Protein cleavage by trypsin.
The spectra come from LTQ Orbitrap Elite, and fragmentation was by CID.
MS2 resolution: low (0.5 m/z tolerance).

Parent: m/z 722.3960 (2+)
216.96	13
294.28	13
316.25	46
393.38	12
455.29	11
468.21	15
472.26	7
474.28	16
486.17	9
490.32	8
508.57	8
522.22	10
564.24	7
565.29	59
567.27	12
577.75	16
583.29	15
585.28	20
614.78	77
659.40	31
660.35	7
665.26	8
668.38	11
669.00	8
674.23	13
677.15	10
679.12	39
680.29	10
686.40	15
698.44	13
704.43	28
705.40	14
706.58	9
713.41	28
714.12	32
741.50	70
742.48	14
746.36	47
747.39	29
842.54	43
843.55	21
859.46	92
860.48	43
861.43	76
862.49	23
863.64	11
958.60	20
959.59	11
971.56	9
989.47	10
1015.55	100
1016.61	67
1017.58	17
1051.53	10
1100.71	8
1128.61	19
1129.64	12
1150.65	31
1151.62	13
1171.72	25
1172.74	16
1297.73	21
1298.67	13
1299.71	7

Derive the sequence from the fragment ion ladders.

Precursor: m/z 722.3960; charge: 2+; neutral mass: 1442.777 Da.

y series, C-terminal end first, starting from the mass of water plus a proton (19.018):
y2 294.28: +275.26 = possibly C(+57.02) + D, or F + K/Q, or K/Q + M(+15.99) (order not shown)
y3 393.38: +99.10 = V
y4 522.22: +128.84 = E
y5 659.40: +137.18 = H
y6 746.36: +86.96 = S
y7 859.46: +113.10 = L/I
y8 958.60: +99.14 = V
y9 1015.55: +56.95 = G
y10 1128.61: +113.06 = L/I
Step from the last y ion to MH+: 315.17 = possibly E + W (order not shown)

Here is the b series, read from the N-terminus and starting from a proton (1.007):
b2 216.96: +215.95 = possibly D + T, or E + S (order not shown)
b3 316.25: +99.29 = V
b5 486.17: +169.92 = possibly A + V, or G + L/I (order not shown)
b6 585.28: +99.11 = V
b7 698.44: +113.16 = L/I
b ion 1051.53: +353.09 = a stretch of undetermined residues
b ion 1150.65: +99.12 = V
b ion 1297.73: +147.08 = F
Taking water and the last b ion from MH+ leaves 128.04 = K/Q

From these steps alone: [215.95 Da]VLGVLSHEVF(K/Q). I and L are not distinguished.

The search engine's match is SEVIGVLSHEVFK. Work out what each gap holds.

215.95: SE, 216.075 by calculation
The whole peptide comes to 1442.777 Da, against 1442.777 measured.

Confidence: almost certain
Peak assignments:
y9	1015.55
y7	859.46
y11^2+	614.78
y9 isotope	1016.61
y10^2+	565.29
y6	746.36
b3	316.25
y7 isotope	860.48
y12^2+	679.12
b11	1150.65
y5	659.40
y6 isotope	747.39
precursor-H2O^2+	713.41
b12	1297.73
y8	958.60
b6	585.28
y10	1128.61
b5-H2O	468.21
b11 isotope	1151.62
y2	294.28
b2	216.96
b12 isotope	1298.67
b7	698.44
y10 isotope	1129.64
b6-H2O	567.27
y3	393.38
y8 isotope	959.59
y4	522.22
b10	1051.53
b5	486.17
y9^2+	508.57
y5 isotope	660.35